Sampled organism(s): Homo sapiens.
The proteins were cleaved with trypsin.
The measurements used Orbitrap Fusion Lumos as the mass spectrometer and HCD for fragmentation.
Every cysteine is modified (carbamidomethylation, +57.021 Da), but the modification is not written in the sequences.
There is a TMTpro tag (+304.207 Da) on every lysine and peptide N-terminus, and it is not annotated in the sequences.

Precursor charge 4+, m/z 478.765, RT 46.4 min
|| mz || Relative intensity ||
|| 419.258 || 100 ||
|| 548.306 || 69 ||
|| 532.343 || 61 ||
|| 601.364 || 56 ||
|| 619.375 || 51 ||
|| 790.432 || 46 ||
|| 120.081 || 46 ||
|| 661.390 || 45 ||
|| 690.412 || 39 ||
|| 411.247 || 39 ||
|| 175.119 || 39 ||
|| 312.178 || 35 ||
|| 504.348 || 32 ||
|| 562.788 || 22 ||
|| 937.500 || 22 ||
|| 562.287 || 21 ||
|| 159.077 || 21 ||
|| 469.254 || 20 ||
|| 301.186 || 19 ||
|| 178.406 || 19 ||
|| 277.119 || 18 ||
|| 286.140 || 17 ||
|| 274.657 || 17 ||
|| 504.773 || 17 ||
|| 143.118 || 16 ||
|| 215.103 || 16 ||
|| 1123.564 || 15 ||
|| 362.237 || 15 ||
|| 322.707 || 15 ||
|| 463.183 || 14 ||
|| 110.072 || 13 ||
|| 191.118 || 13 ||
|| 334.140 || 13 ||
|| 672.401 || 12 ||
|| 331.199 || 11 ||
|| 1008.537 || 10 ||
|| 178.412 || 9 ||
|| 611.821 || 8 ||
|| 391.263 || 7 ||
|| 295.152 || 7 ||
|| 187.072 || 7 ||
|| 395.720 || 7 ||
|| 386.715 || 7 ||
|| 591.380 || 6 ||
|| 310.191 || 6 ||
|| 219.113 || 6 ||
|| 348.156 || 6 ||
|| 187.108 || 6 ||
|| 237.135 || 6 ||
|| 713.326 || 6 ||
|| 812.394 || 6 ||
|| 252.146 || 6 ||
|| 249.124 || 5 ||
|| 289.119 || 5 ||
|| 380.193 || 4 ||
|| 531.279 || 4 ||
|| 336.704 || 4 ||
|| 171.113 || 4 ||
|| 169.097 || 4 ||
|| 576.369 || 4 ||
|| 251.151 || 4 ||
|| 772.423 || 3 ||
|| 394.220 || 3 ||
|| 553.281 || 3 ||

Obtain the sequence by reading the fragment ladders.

The precursor's neutral mass is 1911.031 Da, given m/z 478.765 and charge 4+.

y ions in order from the C-terminus, measured from water plus a proton (19.018):
y1 175.119: +156.101 = R
y2 312.178: +137.059 = H
y3 411.247: +99.069 = V
y4 548.306: +137.059 = H
y5 661.390: +113.084 = L/I
y6 790.432: +129.042 = E
y7 937.500: +147.068 = F
y8 1008.537: +71.037 = A
y9 1123.564: +115.027 = D
MH+ - last y ion: 788.47 = an unread stretch

The b series is read from the N-terminus and starts from a proton (1.007):
b1 362.237: +361.230 = G with the terminal +304.21
b2 419.258: +57.021 = G
b3 532.343: +113.085 = L/I
b4 619.375: +87.032 = S
b5 690.412: +71.037 = A

Between the cleavages of b 690.412 and y 1123.564, by the precursor mass: 99.07 = V

With a calculated mass of 1911.029 Da, GGLSAVDAFEIHVHR is the matched peptide. Note that the steps do not separate L from I.

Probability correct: 99%
Marked peaks: imm(H) = 110.072, imm(F) = 120.081, int GL-CO = 143.118, int SA = 159.077, int GL = 171.113, y1 = 175.119, int DA = 187.072, int VD-CO = 187.108, int AF-CO = 191.118, int VD = 215.103, int AF = 219.113, int HV = 237.135, int FE-CO = 249.124, int IH = 251.151, y4++ = 274.657, int FE = 277.119, int AVD = 286.140, y2-NH3 = 295.152, y2 = 312.178, y5++ = 331.199, int DAF = 334.140, int AFE = 348.156, b1 = 362.237, int EIH = 380.193, y6-H2O++ = 386.715, a2 = 391.263, y3-NH3 = 394.220, y6++ = 395.720, y3 = 411.247, b2 = 419.258, int DAFE = 463.183, y7++ = 469.254, a3 = 504.348, y8++ = 504.773, y4-NH3 = 531.279, b3 = 532.343, y4 = 548.306, y9-H2O++ = 553.281, y9++ = 562.287, y9++ M+1 = 562.788, a4 = 591.380, b4-H2O = 601.364, y10++ = 611.821, b4 = 619.375, y5 = 661.390, b5-H2O = 672.401, b5 = 690.412, y6-H2O = 772.423, y6 = 790.432, y7 = 937.500, y8 = 1008.537, y9 = 1123.564